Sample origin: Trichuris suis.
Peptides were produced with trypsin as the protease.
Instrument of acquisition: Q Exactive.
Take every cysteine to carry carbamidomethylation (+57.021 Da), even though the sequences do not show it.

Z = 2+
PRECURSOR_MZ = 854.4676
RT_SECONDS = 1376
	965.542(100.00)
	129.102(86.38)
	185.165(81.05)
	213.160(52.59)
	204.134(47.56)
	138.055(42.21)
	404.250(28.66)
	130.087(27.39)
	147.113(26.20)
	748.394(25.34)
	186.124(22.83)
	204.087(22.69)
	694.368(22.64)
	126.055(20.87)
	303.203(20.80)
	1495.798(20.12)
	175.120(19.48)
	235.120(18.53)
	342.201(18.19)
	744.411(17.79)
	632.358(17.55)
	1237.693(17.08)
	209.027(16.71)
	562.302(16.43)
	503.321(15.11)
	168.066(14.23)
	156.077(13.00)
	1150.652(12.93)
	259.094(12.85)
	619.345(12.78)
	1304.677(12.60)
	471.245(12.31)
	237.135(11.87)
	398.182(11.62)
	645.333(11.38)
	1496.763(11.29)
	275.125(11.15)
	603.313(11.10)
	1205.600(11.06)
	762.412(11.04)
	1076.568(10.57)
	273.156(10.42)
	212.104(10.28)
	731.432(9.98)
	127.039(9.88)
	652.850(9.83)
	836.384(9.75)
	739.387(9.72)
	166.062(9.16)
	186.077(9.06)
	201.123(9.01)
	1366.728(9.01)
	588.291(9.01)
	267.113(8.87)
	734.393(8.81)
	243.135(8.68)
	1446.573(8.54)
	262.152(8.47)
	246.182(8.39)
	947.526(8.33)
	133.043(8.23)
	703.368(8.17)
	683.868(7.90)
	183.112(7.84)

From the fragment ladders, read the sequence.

The precursor ion (m/z 854.4676, charge 2+) has a neutral mass of 1706.921 Da.

Stepping through the y ions from the C-terminus, beginning from water plus a proton (19.018):
y1 147.113: +128.095 = K
y2 204.134: +57.021 = G
y3 303.203: +99.069 = V
y4 404.250: +101.047 = T
y5 503.321: +99.071 = V
y6 632.358: +129.037 = E
y7 731.432: +99.074 = V
y9 965.542: +234.110 = a mass that would fit A + Y, or F + S, or H + P
y11 1150.652: +185.110 = a mass that would fit G + K
y12 1237.693: +87.041 = S
y13 1366.728: +129.035 = a mass that would fit E
From: last y ion; to: whole peptide (MH+); difference: 341.20 = a stretch that the mass alone does not identify

b series, read from the N-terminus, starting from a proton (1.007):
b2 213.160: +212.153 = a mass that would fit L/I + V
b3 342.201: +129.041 = E
b4 471.245: +129.044 = a mass that would fit E
b? 1076.568: +605.323 = a stretch that the mass alone does not identify
b? 1205.600: +129.032 = E
b? 1304.677: +99.077 = V

What the steps support is [212.153]E[129.044]S[185.110][234.110]VEVTVGK; they leave the rest open.

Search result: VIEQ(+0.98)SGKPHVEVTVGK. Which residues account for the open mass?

212.153 = VI (calculated 212.152)
129.044 = Q(+0.98) (calculated 129.043)
185.110 = GK (calculated 185.116)
234.110 = PH (calculated 234.112)
Calculated mass 1706.920 Da; observed 1706.921 Da.

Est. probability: 99%
Matched peaks:
| m/z | ion |
|---|---|
| 965.54 | y9 |
| 129.10 | y1-H2O |
| 185.17 | a2 |
| 213.16 | b2 |
| 204.13 | y2 |
| 404.25 | y4 |
| 130.09 | y1-NH3 |
| 147.11 | y1 |
| 748.39 | y14^2+ |
| 186.12 | y2-H2O |
| 694.37 | b13-H2O^2+ |
| 303.20 | y3 |
| 1495.80 | y14 |
| 235.12 | internal PH |
| 342.20 | b3 |
| 632.36 | y6 |
| 1237.69 | y12 |
| 562.30 | internal PHVEV |
| 503.32 | y5 |
| 1150.65 | y11 |
| 259.09 | internal EQ(+0.98) |
| 619.35 | y12^2+ |
| 1304.68 | b12 |
| 471.25 | b4 |
| 237.14 | internal HV |
| 603.31 | b11^2+ |
| 1205.60 | b11 |
| 1076.57 | b10 |
| 273.16 | internal SGK |
| 731.43 | y7 |
| 652.85 | b12^2+ |
| 739.39 | y14-H2O^2+ |
| 201.12 | internal VT |
| 1366.73 | y13 |
| 243.14 | internal IE |
| 947.53 | y9-H2O |
| 703.37 | b13^2+ |
| 683.87 | y13^2+ |
| 183.11 | internal VT-H2O |